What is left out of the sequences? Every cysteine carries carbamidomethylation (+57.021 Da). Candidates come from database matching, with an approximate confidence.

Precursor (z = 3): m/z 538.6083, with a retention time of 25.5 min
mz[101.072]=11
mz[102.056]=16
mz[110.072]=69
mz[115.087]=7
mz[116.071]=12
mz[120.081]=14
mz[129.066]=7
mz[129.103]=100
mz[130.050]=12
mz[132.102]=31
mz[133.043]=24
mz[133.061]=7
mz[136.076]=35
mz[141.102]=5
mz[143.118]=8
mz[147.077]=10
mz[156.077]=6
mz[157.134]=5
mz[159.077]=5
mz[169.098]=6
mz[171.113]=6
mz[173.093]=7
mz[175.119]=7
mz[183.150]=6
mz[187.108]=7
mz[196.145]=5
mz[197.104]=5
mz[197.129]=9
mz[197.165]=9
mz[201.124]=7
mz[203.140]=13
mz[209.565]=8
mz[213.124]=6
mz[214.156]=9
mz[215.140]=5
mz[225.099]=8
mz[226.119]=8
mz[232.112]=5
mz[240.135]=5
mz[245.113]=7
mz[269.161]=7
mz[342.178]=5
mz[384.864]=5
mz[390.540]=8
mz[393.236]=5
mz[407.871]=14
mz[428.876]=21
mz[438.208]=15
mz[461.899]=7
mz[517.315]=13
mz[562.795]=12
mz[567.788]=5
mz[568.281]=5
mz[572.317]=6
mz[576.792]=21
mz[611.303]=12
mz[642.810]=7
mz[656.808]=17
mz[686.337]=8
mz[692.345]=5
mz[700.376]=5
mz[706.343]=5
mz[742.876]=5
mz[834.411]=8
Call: KRSAEQLDSHCVAL [confident, 99%]
Calculated mass: 1612.7991 Da; Precursor error: +2.4 ppm; Backbone bonds with an ion: 7 of 13; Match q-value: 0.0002; Precursor neutral mass: 1612.803 Da; Stretches of unproven order: K1-E5, L7-D8, S9-H10
Annotation:
* 101.072 = imm. Q
* 102.056 = imm. E
* 110.072 = imm. H
* 132.102 = y1
* 133.043 = imm. C(cam)
* 203.140 = y2
* 342.178 = b6-NH3^2
* 567.788 = b10-H2O^2
* 568.281 = b10-NH3^2
* 572.317 = b5
* 576.792 = b10^2
* 656.808 = b11^2
* 686.337 = y6
* 700.376 = b6
* 706.343 = b12^2

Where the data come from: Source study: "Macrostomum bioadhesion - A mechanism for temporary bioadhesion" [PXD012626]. The biological source of the sample is Macrostomum lignano. Experimental condition: strain: DV1; material: tail tissue; extract: deglycosylated. Protease for the digest: Lys-N. For these measurements the instrument was Q Exactive and fragmentation was done by HCD.